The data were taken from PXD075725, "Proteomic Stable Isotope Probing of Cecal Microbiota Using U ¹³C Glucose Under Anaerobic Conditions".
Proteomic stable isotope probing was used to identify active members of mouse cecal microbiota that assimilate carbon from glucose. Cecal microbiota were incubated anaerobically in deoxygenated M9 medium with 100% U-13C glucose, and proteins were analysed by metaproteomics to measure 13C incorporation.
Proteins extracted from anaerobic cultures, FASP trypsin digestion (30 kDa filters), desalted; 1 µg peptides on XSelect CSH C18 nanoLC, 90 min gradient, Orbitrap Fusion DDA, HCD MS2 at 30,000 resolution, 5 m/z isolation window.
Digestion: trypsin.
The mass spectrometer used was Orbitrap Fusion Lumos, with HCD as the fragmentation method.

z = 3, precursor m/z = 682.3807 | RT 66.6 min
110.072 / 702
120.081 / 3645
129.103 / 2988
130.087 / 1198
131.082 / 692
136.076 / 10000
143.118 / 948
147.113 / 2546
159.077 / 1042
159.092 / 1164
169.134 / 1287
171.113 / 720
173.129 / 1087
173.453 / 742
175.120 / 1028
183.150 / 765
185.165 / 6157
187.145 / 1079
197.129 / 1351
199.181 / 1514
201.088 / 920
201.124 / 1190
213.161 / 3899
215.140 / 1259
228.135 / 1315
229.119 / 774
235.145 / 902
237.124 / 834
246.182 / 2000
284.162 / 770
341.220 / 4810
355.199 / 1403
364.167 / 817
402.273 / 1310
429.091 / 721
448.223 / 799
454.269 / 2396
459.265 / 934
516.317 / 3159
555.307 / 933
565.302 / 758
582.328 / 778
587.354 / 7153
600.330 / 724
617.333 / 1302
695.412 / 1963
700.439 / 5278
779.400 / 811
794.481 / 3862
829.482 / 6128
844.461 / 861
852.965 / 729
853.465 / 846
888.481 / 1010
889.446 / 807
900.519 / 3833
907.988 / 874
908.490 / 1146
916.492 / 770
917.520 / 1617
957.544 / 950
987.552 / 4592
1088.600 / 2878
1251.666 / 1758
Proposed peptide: IVQPVSAVYTSAELANGVVK
Confidence: 99%
Chemical formula: C92H153N23O29; Calculated mass: 2044.1205 Da; Backbone bonds with an ion: 15 of 19; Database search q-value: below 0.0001; Order not shown by the fragments: I1-V2, P4-A7
Fragment annotation: 136.076 is Y immonium, 587.354 is y(6), 185.165 is a(2), 829.482 is y(8), 700.439 is y(7), 341.220 is b(3), 987.552 is y(10), 213.161 is b(2), 794.481 is b(8), 900.519 is y(9), 516.317 is y(5), 129.103 is y(1)-18, 1088.600 is y(11), 147.113 is y(1), 454.269 is internal PVSAV, 246.182 is y(2), 695.412 is b(7), 1251.666 is y(12), 355.199 is internal PVSA, 197.129 is internal PV, 228.135 is internal VQ, 402.273 is y(4), 617.333 is y(12)-18^2+, 169.134 is internal PV-28, 130.087 is y(1)-17, 908.490 is y(18)-17^2+, 173.129 is y(3)^2+, 159.077 is internal SA, 957.544 is b(9), 143.118 is internal AV-28, 201.088 is internal AE, 907.988 is y(18)-18^2+, 844.461 is y(17)-17^2+, 853.465 is y(17)^2+ iso1, 284.162 is internal PVS, 852.965 is y(17)^2+, 171.113 is internal AV, 131.082 is internal SA-28